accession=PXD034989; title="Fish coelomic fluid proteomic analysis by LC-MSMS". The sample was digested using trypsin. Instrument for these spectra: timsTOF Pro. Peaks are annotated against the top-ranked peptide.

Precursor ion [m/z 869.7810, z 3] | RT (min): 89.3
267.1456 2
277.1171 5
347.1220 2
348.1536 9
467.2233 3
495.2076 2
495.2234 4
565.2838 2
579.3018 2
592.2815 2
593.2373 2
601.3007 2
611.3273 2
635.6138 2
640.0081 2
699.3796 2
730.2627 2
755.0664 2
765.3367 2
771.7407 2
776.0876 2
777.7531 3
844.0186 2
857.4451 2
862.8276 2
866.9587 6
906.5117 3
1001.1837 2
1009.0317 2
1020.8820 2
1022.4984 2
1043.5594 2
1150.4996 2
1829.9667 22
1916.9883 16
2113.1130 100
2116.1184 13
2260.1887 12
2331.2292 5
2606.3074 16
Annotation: {"b_2": 277.1171, "b_3": 348.1536, "b_4": 495.2234, "b_5": 592.2815, "y_16++": 866.9587, "y_8": 906.5117, "y_9": 1043.5594, "y_17": 1829.9667, "y_18": 1916.9883, "y_20": 2113.1130, "y_21": 2260.1887, "y_22": 2331.2292}
First choice: FEAFPVSPPEHIAAAHIETFAVAR
Posterior probability: 90%
Runners-up: nothing close
PTMs: none; Formula: C122H179N31O33; Theoretical neutral mass: 2606.3282 Da; Error: -2.7 ppm; Matched intensity: 70%; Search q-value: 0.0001; Precursor neutral mass: 2606.321 Da